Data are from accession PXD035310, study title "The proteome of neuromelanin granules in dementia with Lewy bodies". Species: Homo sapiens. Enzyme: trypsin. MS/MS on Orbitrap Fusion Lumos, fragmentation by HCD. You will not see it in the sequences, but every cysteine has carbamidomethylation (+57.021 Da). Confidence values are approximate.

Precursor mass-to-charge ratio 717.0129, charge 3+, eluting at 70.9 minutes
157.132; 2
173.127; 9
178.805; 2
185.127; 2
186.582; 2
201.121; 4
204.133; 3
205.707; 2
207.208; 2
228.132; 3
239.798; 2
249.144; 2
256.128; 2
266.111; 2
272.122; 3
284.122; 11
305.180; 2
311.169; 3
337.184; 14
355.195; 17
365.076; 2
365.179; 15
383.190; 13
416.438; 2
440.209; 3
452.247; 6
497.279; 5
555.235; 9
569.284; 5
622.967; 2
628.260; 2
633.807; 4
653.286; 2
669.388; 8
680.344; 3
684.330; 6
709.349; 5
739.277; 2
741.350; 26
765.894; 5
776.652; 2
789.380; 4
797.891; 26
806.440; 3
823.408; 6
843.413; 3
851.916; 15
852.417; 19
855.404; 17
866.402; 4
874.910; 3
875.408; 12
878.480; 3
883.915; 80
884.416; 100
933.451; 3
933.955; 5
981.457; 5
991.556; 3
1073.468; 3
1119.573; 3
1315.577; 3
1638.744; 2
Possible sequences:
#1 (-17.03)-QATVGDINTERPGM(+15.99)LDFTGK, probability 99%
Modifications: cyclisation to pyroglutamate on the N-terminus and oxidation on M14
Chemical formula: C91H145N25O33S
Theoretical neutral mass: 2148.0157 Da
Bonds covered: 13 of 19
Protein's organism: Homo sapiens
Peaks accounted for: 204.133 y2; 305.180 y3; 452.247 y4; 884.416 y8; 981.457 y9; 569.284 y10++; 633.807 y11++; 684.330 y12++; 741.350 y13++; 797.891 y14++; 855.404 y15++; 883.915 y16++; 933.451 y17++; 284.122 b3; 383.190 b4; 440.209 b5; 555.235 b6; 866.402 y8-H2O; 709.349 y13-CH4SO++; 765.894 y14-CH4SO++; 789.380 y14-NH3++; 823.408 y15-CH4SO++; 851.916 y16-CH4SO++; 874.910 y16-H2O++; 875.408 y16-NH3++; 266.111 b3-H2O; 365.179 b4-H2O; 256.128 a3; 355.195 a4; 173.127 int TV-CO; 201.121 int TV; 228.132 int IN; 272.122 int VGD; 852.417 y16-CH4SO++ 13C; 933.955 y17++ 13C